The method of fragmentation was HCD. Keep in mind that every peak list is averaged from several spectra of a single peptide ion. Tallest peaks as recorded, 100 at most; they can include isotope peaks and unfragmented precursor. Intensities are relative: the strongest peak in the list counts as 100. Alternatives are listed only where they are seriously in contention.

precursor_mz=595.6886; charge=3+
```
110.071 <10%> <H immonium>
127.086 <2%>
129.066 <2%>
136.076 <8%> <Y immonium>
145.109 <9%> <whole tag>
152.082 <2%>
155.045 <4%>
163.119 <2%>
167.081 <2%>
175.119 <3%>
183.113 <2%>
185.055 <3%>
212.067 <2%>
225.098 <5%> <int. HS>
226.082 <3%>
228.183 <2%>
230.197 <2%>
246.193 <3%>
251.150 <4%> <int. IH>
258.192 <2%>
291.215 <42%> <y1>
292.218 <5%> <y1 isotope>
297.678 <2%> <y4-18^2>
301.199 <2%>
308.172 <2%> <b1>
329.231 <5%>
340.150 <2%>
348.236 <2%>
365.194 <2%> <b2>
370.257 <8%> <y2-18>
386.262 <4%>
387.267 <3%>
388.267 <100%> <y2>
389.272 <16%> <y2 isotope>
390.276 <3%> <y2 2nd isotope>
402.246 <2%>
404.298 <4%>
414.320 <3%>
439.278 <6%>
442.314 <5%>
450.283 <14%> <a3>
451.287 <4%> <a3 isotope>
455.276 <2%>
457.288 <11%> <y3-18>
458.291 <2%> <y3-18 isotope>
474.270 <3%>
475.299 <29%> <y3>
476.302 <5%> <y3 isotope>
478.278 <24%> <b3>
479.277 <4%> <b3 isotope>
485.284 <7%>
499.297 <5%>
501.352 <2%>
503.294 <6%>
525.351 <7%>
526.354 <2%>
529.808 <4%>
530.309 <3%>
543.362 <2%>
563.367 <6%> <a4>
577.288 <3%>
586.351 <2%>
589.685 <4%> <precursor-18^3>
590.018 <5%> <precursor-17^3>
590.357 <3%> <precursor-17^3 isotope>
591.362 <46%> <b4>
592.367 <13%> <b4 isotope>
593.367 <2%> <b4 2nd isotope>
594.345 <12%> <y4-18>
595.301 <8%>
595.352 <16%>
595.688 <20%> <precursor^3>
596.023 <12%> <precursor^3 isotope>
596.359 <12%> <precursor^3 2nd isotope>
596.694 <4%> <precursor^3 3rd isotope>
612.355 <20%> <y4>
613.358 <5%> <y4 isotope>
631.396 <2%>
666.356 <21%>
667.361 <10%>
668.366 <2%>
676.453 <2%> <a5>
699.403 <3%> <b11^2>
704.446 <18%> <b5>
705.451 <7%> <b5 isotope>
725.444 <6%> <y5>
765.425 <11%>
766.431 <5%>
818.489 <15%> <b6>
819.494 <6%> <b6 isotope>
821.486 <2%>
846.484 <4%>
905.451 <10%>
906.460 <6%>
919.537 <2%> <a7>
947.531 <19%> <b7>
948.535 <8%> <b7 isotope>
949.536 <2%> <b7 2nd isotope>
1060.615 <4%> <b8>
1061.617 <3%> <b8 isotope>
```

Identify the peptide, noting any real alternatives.
1) (+144.10)-YGLLINELIHSPK(+144.10) (prob. 0.99)

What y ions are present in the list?
y1, y2, y3, y4 and y5.

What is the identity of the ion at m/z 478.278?
It is b3 at m/z 478.278: the first 3 residues (YGL), charge 1+.

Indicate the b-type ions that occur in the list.
b1, b2, b3, b4, b5, b6, b7, b8 and b11.